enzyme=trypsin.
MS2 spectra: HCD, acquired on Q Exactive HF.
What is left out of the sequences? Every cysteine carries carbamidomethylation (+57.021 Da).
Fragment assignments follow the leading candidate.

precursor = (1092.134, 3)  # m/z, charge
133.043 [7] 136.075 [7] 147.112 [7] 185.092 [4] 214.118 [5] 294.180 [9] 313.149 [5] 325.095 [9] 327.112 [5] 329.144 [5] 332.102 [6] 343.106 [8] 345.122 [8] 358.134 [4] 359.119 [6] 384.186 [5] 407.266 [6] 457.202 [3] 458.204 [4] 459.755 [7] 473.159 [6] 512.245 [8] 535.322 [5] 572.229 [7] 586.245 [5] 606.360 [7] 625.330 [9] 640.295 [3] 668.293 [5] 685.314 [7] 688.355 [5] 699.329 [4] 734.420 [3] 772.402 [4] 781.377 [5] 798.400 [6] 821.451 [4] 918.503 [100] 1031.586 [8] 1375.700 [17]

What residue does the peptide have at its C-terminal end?
Lysine (K)

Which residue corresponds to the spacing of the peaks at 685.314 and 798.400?
Gap 113.086: leucine or isoleucine (L/I), residue mass 113.084.

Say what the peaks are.
y1: 147.112
y2: 294.180
y3: 407.266
y4: 535.322
y5: 606.360
y6: 734.420
y7: 821.451
y8: 918.503
y8++: 459.755
y9: 1031.586
y12: 1375.700
y12++: 688.355
b2: 214.118
b3: 329.144
b4: 457.202
b5: 572.229
b6: 685.314
b7: 798.400
b6-NH3: 668.293
b7-NH3: 781.377
internal PS: 185.092
internal PSQ: 313.149
internal CPS-H2O: 327.112
internal GNC: 332.102
internal CPS: 345.122
internal NDQ: 358.134
internal DQD: 359.119
internal PSQA: 384.186
internal PSCI: 458.204
internal NDQD: 473.159
internal PSQAQ: 512.245
internal PSQAQL: 625.330
imm. C(cam): 133.043
imm. Y: 136.075

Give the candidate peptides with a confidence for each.
VNDQDLLCDDGCYGNCPSCIPSQAQLFK - firm

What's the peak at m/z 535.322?
The ion y4 gives the peak at m/z 535.322; it corresponds to the last 4 residues (QLFK), charge 1+.

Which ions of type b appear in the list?
b2, b3, b4, b5, b6 and b7.

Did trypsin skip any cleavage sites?
Zero missed sites.

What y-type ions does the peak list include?
y1, y2, y3, y4, y5, y6, y7, y8, y9 and y12.